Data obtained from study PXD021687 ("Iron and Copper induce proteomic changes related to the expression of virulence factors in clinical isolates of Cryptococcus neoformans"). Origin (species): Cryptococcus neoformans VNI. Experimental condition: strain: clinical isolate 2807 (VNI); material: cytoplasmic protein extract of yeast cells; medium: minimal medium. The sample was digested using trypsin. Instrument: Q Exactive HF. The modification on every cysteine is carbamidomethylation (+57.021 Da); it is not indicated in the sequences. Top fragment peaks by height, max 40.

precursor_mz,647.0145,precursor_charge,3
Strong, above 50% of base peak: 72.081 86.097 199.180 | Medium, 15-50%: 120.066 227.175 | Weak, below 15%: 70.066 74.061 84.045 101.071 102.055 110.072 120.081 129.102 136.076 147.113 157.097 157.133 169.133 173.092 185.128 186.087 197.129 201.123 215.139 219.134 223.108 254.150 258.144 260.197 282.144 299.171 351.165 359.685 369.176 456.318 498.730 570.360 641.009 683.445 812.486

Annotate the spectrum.
147.113 y(1) +K, 74.061 y(1) 2+, 260.197 y(2) +I, 456.318 y(4) +PV, 570.360 y(5) +N, 683.445 y(6) +I, 812.486 y(7) +E, 186.087 b(2) +QG, 299.171 b(3) +L, 129.102 y(1)-H2O, 282.144 b(3)-NH3, 369.176 b(4)-NH3, 359.685 b(7)-H2O 2+, 498.730 b(9)-H2O 2+, 101.071 a(1), 641.009 parent-H2O 3+, 169.133 internal-PV-CO, 197.129 internal-PV, 201.123 internal-LS, 258.144 internal-GLS, 70.066 immonium P, 72.081 immonium V, 84.045 immonium E-H2O, 86.097 immonium L/I, 102.055 immonium E, 110.072 immonium H, 136.076 immonium Y

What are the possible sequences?
* QGLSVNHYDIEINPVIK | secure, 99%

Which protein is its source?
Argonaute (CNAG_04609, J9VW13), residues 61 to 77.